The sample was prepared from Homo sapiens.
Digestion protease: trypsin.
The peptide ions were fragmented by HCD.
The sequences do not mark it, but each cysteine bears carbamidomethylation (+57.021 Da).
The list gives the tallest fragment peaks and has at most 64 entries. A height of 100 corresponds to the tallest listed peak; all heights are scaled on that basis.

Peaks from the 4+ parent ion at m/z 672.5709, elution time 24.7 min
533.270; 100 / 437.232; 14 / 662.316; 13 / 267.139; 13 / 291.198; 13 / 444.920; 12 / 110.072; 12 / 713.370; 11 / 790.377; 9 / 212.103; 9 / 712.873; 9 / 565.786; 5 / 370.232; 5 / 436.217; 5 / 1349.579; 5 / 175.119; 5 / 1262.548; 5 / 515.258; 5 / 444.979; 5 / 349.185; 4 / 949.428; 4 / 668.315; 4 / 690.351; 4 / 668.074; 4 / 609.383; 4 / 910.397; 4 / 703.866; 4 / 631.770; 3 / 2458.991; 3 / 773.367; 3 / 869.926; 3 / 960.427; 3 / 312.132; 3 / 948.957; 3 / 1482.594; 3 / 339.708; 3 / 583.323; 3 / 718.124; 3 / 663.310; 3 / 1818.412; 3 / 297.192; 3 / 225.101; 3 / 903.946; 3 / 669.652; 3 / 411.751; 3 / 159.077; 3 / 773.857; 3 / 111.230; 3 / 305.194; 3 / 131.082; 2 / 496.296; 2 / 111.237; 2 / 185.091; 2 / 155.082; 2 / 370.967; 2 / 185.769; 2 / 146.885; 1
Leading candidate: RKPGGLSATGTSSHSPSECQEPSSSR
Estimated confidence: fairly high, 90%
Other candidates: none close
Modified residues: only the fixed ones
Formula: C106H175N37O43S
Calculated mass: 2686.2365 Da
Mass error: +6.7 ppm
Intensity explained: 65%
Source protein: Fc receptor-like protein 3 (FCRL3, Q96P31)
Residues: 601-626
Organism: Homo sapiens
Stretches of unproven order: R1-G5, S7-T9, G10-S15, P16-C19
Explained peaks: 533.270: y5; 662.316: y6; 267.139: y5^2+; 110.072: immonium H; 713.370: b15^2+ isotope; 790.377: y7; 212.103: int. PGG; 712.873: b15^2+; 436.217: y4; 175.119: y1; 515.258: y5-H2O; 349.185: y3; 949.428: b19^2+; 668.315: precursor-NH3^4+; 668.074: precursor-H2O^4+; 609.383: b6; 910.397: y17^2+; 703.866: b15-H2O^2+; 312.132: int. SSH; 339.708: b7-H2O^2+; 225.101: int. SH; 159.077: int. SA; 305.194: b6^2+; 131.082: int. SA-CO; 496.296: b5; 185.091: int. SP; 155.082: int. PG